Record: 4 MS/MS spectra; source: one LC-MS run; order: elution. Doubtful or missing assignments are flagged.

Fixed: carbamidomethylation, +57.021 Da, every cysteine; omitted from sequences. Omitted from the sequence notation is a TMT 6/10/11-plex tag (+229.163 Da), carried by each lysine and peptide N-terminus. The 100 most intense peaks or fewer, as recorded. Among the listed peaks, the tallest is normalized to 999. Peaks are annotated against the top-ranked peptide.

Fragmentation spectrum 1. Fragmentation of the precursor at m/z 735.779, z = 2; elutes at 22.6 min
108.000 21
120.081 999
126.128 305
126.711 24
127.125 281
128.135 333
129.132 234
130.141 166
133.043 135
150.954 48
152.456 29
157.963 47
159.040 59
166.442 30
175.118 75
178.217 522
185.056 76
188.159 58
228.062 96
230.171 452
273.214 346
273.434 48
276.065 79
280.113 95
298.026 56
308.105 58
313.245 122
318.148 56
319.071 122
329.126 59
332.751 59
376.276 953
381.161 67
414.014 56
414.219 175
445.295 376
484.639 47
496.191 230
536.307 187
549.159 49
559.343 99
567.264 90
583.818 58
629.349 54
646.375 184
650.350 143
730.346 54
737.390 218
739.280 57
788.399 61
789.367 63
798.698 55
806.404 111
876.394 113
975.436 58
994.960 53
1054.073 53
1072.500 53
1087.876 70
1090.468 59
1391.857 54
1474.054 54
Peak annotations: no assignments
Top hit: no peptide assigned

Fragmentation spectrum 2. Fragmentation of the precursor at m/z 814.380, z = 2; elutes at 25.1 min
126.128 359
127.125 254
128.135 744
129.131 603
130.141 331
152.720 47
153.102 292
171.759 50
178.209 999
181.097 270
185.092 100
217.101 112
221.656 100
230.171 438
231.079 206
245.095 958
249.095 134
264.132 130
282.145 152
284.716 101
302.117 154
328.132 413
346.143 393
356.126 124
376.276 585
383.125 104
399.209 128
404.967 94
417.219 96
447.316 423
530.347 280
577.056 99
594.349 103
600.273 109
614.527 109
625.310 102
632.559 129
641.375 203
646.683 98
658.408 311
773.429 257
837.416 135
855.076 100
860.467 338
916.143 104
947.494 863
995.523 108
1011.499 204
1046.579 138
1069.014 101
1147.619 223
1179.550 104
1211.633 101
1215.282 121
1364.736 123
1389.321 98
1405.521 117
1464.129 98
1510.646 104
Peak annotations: no assignments
Top hit: none found

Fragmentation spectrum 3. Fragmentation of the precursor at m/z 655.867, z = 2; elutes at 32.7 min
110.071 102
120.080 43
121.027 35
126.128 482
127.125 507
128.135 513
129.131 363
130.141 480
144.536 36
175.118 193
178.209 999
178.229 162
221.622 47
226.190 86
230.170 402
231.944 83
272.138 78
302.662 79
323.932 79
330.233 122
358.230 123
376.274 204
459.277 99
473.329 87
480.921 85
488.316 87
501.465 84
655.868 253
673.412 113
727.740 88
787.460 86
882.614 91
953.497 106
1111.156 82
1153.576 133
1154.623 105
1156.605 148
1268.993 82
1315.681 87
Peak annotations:
imm F 120.080
tag reporter 126.128
tag reporter 127.125
tag reporter 128.135
tag reporter 129.131
tag reporter 130.141
y1 175.118
cleaved tag 230.170
y2-NH3 272.138
a1 330.233
b1 358.230
b2 459.277
prec++ 655.868
b4 673.412
y8 953.497
Top hit: QTLTFTTNR
Confidence: medium, 65%
Also possible: something unlisted, very low, 35%

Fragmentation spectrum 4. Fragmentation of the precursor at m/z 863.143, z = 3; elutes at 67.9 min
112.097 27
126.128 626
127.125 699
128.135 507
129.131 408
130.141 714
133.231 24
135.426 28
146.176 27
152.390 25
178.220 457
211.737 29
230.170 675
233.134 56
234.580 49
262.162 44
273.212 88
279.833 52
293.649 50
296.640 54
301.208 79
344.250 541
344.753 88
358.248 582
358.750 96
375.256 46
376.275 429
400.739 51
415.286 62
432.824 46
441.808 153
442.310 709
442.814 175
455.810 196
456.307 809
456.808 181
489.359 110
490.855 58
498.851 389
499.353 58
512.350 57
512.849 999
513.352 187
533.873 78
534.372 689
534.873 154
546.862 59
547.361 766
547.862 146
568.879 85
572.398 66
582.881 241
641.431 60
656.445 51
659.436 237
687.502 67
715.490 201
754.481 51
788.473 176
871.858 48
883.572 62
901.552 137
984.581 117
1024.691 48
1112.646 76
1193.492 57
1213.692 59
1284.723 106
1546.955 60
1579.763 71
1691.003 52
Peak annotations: no assignments
Top hit: not identified

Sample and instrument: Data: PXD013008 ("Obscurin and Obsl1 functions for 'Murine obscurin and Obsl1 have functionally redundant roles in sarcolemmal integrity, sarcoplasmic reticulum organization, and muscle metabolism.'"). The sample was obtained from Mus musculus. Experimental condition: run type: fraction series; material: tibialis anterior muscle. The digest was prepared with trypsin. Instrument: LTQ Orbitrap Elite (fragmentation by HCD).